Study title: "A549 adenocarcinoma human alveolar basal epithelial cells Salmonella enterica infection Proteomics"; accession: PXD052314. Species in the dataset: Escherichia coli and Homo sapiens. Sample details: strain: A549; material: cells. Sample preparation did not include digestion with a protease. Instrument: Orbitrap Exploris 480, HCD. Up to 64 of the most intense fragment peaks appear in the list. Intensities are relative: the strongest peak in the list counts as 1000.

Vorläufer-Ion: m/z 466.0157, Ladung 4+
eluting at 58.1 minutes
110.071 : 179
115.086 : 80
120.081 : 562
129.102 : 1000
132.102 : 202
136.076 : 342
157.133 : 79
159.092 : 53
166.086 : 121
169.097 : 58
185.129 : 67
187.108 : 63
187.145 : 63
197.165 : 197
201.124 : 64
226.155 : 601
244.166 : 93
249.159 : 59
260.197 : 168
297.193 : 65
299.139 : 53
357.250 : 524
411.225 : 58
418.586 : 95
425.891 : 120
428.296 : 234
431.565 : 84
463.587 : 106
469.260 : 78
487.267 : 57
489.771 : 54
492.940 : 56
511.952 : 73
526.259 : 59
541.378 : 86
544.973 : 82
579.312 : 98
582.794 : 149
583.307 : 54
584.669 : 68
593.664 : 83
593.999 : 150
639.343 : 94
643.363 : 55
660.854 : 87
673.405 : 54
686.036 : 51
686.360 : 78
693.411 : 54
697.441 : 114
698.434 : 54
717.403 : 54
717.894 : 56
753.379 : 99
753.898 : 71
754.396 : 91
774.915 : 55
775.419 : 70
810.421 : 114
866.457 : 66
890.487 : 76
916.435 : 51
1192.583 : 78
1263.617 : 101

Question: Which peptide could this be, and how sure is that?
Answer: {"KIADMGHLKYYLAPKI": 0.99}

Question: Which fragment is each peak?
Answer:
110.07	imm(H)
132.10	y1
136.08	imm(Y)
260.20	y2
297.19	internal APK
357.25	y3
411.23	b4-NH3
541.38	y5
579.31	b10^2
643.36	y11-NH3^2
717.40	y12^2
753.38	b7
774.92	y13^2
775.42	y13^2 isotope
866.46	b8

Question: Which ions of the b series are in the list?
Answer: b7, b8 and b10.

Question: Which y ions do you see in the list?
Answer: y1, y2, y3, y5, y12 and y13.

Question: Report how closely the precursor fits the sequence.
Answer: Taking 466.0156 as the calculated m/z, the error equals +0.3 ppm.

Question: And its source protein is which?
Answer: Proliferating cell nuclear antigen (PCNA, P12004, Homo sapiens), residues 240 to 255.